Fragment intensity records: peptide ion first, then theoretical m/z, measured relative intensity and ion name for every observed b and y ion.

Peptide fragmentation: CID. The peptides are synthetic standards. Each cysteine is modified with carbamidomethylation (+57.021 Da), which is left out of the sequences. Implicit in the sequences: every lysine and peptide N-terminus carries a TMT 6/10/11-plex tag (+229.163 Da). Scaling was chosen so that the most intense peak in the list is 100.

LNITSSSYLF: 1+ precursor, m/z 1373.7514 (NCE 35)
• [457.297,9] <b2>
• [570.381,12] <b3>
• [671.429,14] <b4>
• [758.461,12] <b5>
• [845.493,17] <b6>
• [932.525,30] <b7>
• [1095.588,61] <b8>
• [1208.672,100] <b9>

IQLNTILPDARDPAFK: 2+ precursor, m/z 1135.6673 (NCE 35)
• [343.254,3] <b1>
• [376.276,23] <y1>
• [471.313,5] <b2>
• [523.344,10] <y2>
• [574.817,3] <y8++>
• [584.397,5] <b3>
• [679.885,1] <y10++>
• [691.434,74] <y4>
• [698.440,11] <b4>
• [736.427,1] <y11++>
• [786.951,3] <y12++>
• [790.454,15] <b12++>
• [799.488,12] <b5>
• [806.461,7] <y5>
• [843.972,4] <y13++>
• [874.499,5] <b14++>
• [900.514,7] <y14++>
• [912.572,26] <b6>
• [948.033,8] <b15++>
• [962.562,8] <y6>
• [964.544,11] <y15++>
• [1025.656,38] <b7>
• [1033.599,100] <y7>
• [1122.708,3] <b8>
• [1237.735,56] <b9>
• [1245.679,21] <y9>
• [1308.772,3] <b10>
• [1358.763,16] <y10>
• [1464.874,3] <b11>
• [1471.847,5] <y11>
• [1572.895,4] <y12>
• [1579.901,58] <b12>
• [1676.953,1] <b13>
• [1686.938,5] <y13>
• [1747.990,3] <b14>
• [1800.022,3] <y14>
• [1895.059,5] <b15>
• [1928.080,4] <y15>

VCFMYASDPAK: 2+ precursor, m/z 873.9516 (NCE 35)
• [329.239,4] <b1>
• [376.276,18] <y1>
• [447.313,3] <y2>
• [489.269,5] <b2>
• [544.366,95] <y3>
• [636.338,7] <b3>
• [659.393,3] <y4>
• [746.425,5] <y5>
• [767.378,12] <b4>
• [817.462,6] <y6>
• [930.442,12] <b5>
• [980.525,6] <y7>
• [1001.479,10] <b6>
• [1088.511,5] <b7>
• [1111.566,4] <y8>
• [1203.538,100] <b8>
• [1258.634,3] <y9>
• [1371.627,2] <b10>
• [1418.665,5] <y10>

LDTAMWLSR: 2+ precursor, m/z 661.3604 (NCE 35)
• [262.151,3] <y2>
• [343.254,15] <b1>
• [375.235,3] <y3>
• [458.281,91] <b2>
• [559.329,8] <b3>
• [561.314,7] <y4>
• [630.366,23] <b4>
• [692.355,7] <y5>
• [761.406,56] <b5>
• [763.392,12] <y6>
• [864.440,100] <y7>
• [947.486,40] <b6>
• [979.467,36] <y8>
• [1060.570,23] <b7>
• [1147.602,13] <b8>

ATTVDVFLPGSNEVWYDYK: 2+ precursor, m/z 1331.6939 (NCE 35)
• [376.276,1] <y1>
• [402.255,2] <b2>
• [503.303,5] <b3>
• [539.339,18] <y2>
• [602.371,7] <b4>
• [654.366,5] <y3>
• [717.398,50] <b5>
• [816.466,25] <b6>
• [817.429,16] <y4>
• [963.535,55] <b7>
• [1003.509,15] <y5>
• [1031.012,2] <y15++>
• [1076.619,70] <b8>
• [1102.577,5] <y6>
• [1173.672,1] <b9>
• [1230.693,1] <b10>
• [1231.620,6] <y7>
• [1345.663,2] <y8>
• [1431.768,2] <b12>
• [1432.695,4] <y9>
• [1489.716,5] <y10>
• [1560.811,3] <b13>
• [1586.769,100] <y11>
• [1659.879,4] <b14>
• [1699.853,17] <y12>
• [1845.958,4] <b15>
• [1846.921,13] <y13>
• [1945.990,12] <y14>

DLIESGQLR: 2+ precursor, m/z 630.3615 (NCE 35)
• [288.203,3] <y2>
• [345.197,54] <b1>
• [401.725,1] <y7++>
• [416.262,1] <y3>
• [458.281,45] <b2>
• [473.283,7] <y4>
• [560.315,96] <y5>
• [571.365,54] <b3>
• [689.358,33] <y6>
• [700.408,100] <b4>
• [787.440,21] <b5>
• [802.442,39] <y7>
• [844.461,14] <b6>
• [915.526,66] <y8>
• [972.520,55] <b7>
• [1085.604,31] <b8>

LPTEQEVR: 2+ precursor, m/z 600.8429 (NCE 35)
• [175.119,3] <y1>
• [274.187,36] <y2>
• [343.254,39] <b1>
• [403.230,1] <y3>
• [429.719,2] <y7++>
• [440.307,4] <b2>
• [531.289,19] <y4>
• [541.355,5] <b3>
• [660.331,3] <y5>
• [670.397,20] <b4>
• [761.379,2] <y6>
• [798.456,8] <b5>
• [858.432,100] <y7>
• [927.498,57] <b6>
• [1026.567,11] <b7>

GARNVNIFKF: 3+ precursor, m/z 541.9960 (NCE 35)
• [166.086,13] <y1>
• [257.669,11] <b3++>
• [287.192,2] <b1>
• [314.690,18] <b4++>
• [358.229,9] <b2>
• [364.224,7] <b5++>
• [392.252,2] <y4++>
• [421.246,40] <b6++>
• [449.273,11] <y5++>
• [477.788,47] <b7++>
• [498.808,13] <y6++>
• [514.330,36] <b3>
• [523.344,100] <y2>
• [551.322,36] <b8++>
• [628.373,2] <b4>
• [633.880,4] <y8++>
• [669.398,7] <y9++>
• [670.413,60] <y3>
• [727.441,4] <b5>
• [729.951,36] <b9++>
• [783.497,22] <y4>
• [841.484,7] <b6>
• [897.540,9] <y5>
• [954.568,7] <b7>
• [996.608,4] <y6>
• [1101.637,4] <b8>
• [1110.651,2] <y7>

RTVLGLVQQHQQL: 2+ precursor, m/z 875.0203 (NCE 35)
• [386.271,1] <b1>
• [388.219,2] <y3>
• [487.319,3] <b2>
• [525.278,7] <y4>
• [525.788,2] <y9++>
• [548.856,2] <b8++>
• [586.387,5] <b3>
• [612.885,9] <b9++>
• [631.864,2] <y11++>
• [653.337,1] <y5>
• [681.414,20] <b10++>
• [682.388,2] <y12++>
• [699.471,11] <b4>
• [745.444,70] <b11++>
• [756.493,5] <b5>
• [781.395,4] <y6>
• [809.473,100] <b12++>
• [968.645,17] <b7>
• [993.548,1] <y8>
• [1050.569,8] <y9>
• [1096.704,14] <b8>
• [1163.653,4] <y10>
• [1224.763,19] <b9>
• [1361.822,12] <b10>
• [1363.769,3] <y12>
• [1489.880,2] <b11>

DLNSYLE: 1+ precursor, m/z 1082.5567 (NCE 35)
• [345.197,10] <b1>
• [458.281,9] <b2>
• [572.324,24] <b3>
• [659.356,32] <b4>
• [822.419,83] <b5>
• [935.504,100] <b6>

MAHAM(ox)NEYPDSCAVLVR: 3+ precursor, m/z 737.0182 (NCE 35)
• [274.187,1] <y2>
• [285.157,4] <b3++>
• [320.676,4] <b4++>
• [359.207,1] <y6++>
• [361.211,2] <b1>
• [387.271,5] <y3>
• [394.193,8] <b5++>
• [432.248,5] <b2>
• [486.340,4] <y4>
• [557.377,4] <y5>
• [569.307,12] <b3>
• [590.295,10] <y10++>
• [597.268,67] <b8++>
• [640.344,8] <b4>
• [645.794,3] <b9++>
• [654.816,2] <y11++>
• [703.308,7] <b10++>
• [717.408,5] <y6>
• [746.824,1] <b11++>
• [787.379,6] <b5>
• [804.440,15] <y7>
• [820.874,2] <y14++>
• [826.839,1] <b12++>
• [862.357,5] <b13++>
• [901.422,2] <b6>
• [911.892,7] <b14++>
• [919.467,6] <y8>
• [968.434,4] <b15++>
• [1016.519,100] <y9>
• [1017.968,57] <b16++>
• [1030.465,9] <b7>
• [1179.583,18] <y10>
• [1193.528,8] <b8>
• [1290.581,2] <b9>
• [1308.625,2] <y11>
• [1422.668,2] <y12>

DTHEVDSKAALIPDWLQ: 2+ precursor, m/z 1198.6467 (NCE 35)
• [345.197,3] <b1>
• [446.245,4] <b2>
• [583.304,2] <b3>
• [658.320,30] <y5>
• [685.869,3] <b8++>
• [712.346,8] <b4>
• [721.388,7] <b9++>
• [756.907,23] <b10++>
• [771.404,9] <y6>
• [793.443,3] <y12++>
• [811.415,4] <b5>
• [813.449,59] <b11++>
• [842.977,1] <y13++>
• [869.991,100] <b12++>
• [884.488,2] <y7>
• [907.498,1] <y14++>
• [918.517,6] <b13++>
• [926.442,35] <b6>
• [955.525,1] <y8>
• [976.030,82] <y15++>
• [1026.562,9] <y9>
• [1069.070,11] <b15++>
• [1125.612,49] <b16++>
• [1370.732,5] <b8>
• [1441.769,5] <b9>
• [1470.852,16] <y11>
• [1512.806,7] <b10>
• [1585.879,2] <y12>
• [1625.890,18] <b11>
• [1684.947,1] <y13>
• [1738.974,48] <b12>
• [1951.054,2] <y15>